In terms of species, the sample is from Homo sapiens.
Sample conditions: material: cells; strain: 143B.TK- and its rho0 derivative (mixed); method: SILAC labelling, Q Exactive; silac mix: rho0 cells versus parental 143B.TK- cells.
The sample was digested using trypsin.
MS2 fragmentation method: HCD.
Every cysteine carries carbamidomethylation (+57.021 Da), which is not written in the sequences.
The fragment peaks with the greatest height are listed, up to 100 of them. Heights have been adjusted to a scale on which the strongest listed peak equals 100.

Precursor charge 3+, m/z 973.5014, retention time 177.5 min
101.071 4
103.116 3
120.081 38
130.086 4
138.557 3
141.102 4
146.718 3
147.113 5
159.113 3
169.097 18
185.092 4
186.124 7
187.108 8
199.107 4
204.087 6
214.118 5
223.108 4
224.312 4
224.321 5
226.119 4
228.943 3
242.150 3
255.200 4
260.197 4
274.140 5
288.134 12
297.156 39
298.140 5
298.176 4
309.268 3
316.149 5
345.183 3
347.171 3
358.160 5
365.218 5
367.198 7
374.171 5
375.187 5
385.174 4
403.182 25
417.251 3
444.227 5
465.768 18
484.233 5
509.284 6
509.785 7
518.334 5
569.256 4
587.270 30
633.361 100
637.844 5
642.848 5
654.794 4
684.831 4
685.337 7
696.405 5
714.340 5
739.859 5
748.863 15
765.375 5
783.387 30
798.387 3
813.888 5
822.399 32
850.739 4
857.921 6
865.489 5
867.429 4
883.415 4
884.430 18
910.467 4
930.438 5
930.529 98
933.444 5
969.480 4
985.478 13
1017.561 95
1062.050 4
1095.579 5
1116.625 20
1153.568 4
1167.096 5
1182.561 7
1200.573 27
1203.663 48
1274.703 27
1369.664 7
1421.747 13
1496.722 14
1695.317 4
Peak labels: 101.07 is imm Q | 120.08 is imm F | 130.09 is y1-NH3 | 147.11 is y1 | 159.11 is a2 | 169.10 is b2-H2O | 185.09 is SP internal | 187.11 is b2 | 199.11 is TP internal | 260.20 is y2 | 274.14 is SVS internal | 297.16 is PAQ internal | 298.14 is b3-H2O | 298.18 is PVT internal | 316.15 is b3 | 347.17 is AQF internal | 374.17 is PEF internal | 375.19 is a4 | 385.17 is b4-H2O | 403.18 is b4 | 444.23 is PAQF internal | 465.77 is y8²⁺ | 509.28 is y9²⁺ | 509.79 is y9²⁺ 13C | 569.26 is b6-H2O | 587.27 is b6 | 633.36 is y5 | 765.38 is b8-H2O | 783.39 is b8 | 884.43 is b9 | 930.53 is y8 | 985.48 is b10 | 1017.56 is y9 | 1116.63 is y10 | 1182.56 is b12-H2O | 1200.57 is b12 | 1203.66 is y11 | 1274.70 is y12 | 1496.72 is b15
Likeliest peptide: VSESPSPVTTNTPAQFASVSPTVPEFLK picked at isotope +1
Chance of being right: 90%
Modified residues: none
Chemical formula: C131H205N31O44
Theoretical neutral mass: 2916.4757 Da
Share of listed intensity explained: 73%
Bonds covered: 17 of 27
From protein: Myocardin-related transcription factor B (MRTFB, Q9ULH7)
Residues: 206-233
Taxon: Homo sapiens